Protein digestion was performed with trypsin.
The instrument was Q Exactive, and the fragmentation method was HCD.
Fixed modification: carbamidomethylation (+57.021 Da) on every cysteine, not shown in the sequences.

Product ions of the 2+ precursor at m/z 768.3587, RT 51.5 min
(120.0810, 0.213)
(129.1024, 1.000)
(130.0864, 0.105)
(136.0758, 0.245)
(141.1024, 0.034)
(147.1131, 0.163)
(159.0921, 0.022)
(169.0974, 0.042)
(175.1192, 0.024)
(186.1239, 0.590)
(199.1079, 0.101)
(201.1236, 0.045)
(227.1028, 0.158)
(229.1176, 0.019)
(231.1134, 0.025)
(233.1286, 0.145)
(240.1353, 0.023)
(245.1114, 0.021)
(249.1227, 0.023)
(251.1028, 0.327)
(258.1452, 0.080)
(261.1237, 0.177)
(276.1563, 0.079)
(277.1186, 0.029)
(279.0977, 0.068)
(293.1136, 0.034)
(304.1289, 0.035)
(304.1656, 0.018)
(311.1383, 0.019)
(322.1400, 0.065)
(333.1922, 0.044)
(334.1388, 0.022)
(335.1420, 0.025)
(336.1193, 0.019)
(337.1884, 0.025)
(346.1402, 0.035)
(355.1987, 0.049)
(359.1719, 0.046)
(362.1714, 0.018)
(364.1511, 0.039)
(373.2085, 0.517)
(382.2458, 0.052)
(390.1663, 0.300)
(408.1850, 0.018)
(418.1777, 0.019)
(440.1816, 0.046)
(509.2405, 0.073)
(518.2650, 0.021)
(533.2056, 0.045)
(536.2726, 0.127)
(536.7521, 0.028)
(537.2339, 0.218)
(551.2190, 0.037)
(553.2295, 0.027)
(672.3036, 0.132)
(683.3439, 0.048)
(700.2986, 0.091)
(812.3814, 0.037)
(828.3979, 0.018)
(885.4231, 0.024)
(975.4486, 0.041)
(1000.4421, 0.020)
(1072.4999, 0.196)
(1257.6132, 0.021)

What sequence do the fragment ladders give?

The neutral mass calculated from the precursor m/z 768.3587 and charge 2+ is 1534.703 Da.

y-ion ladder, read starting at the C-terminus, from H2O plus a proton (19.018):
y1 147.1131: +128.0953 = K
y2 276.1563: +129.0432 = E
y3 373.2085: +97.0522 = P
y4 536.2726: +163.0641 = Y
y5 683.3439: +147.0713 = F
y6 812.3814: +129.0375 = E
y7 975.4486: +163.0672 = Y
y8 1072.4999: +97.0513 = P
y10 1257.6132: +185.1133 = a gap (could be G + K, in either order)
The last y ion falls 278.10 short of MH+, which corresponds to a gap (could be D + Y, or F + M, in either order)

b series (read from the N-terminus; start 1.007, a proton):
b2 279.0977: +278.0904 = a gap (could be D + Y, or F + M, or M + M(+15.99), in either order)
b3 336.1193: +57.0216 = G
b ion 1000.4421: +664.3228 = a gap, left open

Given the precursor mass, the b ion at 336.1193 and the y ion at 1072.4999 break bonds that are 128.10 apart: K

What the steps support is [278.0904 Da]GKPYEFYPEK; they leave the rest open.

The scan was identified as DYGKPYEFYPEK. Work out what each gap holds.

278.0904 = DY (calculated 278.090)
Calculated mass 1534.698 Da; observed 1534.703 Da.

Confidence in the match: high
Peak labels: 129.1024 is y1-H2O, 373.2085 is y3, 251.1028 is a2, 390.1663 is internal-PYE, 136.0758 is Imm-Y, 537.2339 is internal-PYEF, 120.0810 is Imm-F, 1072.4999 is y8, 147.1131 is y1, 536.2726 is y4, 130.0864 is y1-NH3, 700.2986 is internal-PYEFY, 258.1452 is y2-H2O, 276.1563 is y2, 279.0977 is b2, 355.1987 is y3-H2O, 683.3439 is y5, 440.1816 is internal-YEF, 975.4486 is y7, 812.3814 is y6, 536.7521 is y8++, 1257.6132 is y10, 518.2650 is y4-H2O, 1000.4421 is b8, 336.1193 is b3